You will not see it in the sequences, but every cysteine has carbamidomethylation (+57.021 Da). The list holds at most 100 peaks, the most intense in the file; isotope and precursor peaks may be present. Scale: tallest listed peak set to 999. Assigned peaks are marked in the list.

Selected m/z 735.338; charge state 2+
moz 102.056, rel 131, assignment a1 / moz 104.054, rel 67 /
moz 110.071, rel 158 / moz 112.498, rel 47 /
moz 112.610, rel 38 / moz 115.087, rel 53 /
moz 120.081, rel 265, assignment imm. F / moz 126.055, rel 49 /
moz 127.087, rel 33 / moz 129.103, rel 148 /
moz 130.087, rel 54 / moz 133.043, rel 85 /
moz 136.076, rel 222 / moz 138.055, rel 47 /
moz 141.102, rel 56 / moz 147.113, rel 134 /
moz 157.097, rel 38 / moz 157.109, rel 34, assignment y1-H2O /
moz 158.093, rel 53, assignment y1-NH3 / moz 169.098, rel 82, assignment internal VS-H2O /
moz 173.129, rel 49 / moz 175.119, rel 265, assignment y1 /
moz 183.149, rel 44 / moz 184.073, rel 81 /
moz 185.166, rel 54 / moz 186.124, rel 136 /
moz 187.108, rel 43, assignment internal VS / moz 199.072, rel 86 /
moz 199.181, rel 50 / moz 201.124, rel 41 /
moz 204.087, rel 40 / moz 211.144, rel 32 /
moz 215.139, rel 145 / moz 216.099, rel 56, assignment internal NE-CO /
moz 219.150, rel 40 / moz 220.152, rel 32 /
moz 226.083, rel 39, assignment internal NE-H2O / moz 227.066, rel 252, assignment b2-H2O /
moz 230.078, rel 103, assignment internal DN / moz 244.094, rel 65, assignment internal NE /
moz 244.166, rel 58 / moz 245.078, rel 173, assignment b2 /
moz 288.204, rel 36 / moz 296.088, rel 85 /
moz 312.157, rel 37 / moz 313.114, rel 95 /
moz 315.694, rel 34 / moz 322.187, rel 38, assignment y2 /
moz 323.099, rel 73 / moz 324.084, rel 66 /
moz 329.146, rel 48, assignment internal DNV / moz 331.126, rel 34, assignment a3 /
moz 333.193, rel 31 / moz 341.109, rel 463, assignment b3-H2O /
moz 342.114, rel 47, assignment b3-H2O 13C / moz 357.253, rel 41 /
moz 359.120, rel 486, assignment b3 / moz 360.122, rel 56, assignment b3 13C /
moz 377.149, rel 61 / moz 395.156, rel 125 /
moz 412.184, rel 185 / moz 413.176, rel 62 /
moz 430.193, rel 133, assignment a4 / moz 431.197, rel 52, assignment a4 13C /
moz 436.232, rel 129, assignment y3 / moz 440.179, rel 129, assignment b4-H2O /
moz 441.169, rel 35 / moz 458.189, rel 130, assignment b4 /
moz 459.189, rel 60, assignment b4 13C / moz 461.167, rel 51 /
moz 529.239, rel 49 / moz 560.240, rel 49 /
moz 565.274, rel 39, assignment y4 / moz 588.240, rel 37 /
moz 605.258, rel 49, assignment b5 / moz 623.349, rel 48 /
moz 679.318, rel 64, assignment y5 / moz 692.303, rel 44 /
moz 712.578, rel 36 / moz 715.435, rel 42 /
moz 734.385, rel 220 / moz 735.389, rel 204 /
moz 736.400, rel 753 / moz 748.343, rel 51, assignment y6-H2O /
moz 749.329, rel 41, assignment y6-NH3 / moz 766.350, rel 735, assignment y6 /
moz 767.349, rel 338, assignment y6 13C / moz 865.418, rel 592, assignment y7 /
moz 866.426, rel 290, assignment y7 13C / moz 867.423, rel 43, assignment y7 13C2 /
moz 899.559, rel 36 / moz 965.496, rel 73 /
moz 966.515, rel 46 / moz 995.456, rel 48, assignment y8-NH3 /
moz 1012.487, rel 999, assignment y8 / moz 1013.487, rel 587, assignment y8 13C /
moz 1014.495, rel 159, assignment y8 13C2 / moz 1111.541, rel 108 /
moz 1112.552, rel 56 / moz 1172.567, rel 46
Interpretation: EDNVFVSNENFR
Estimated confidence: 0.99
Modifications: none | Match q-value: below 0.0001

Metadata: Digestion of the proteins employed trypsin. How were the ions fragmented? By HCD.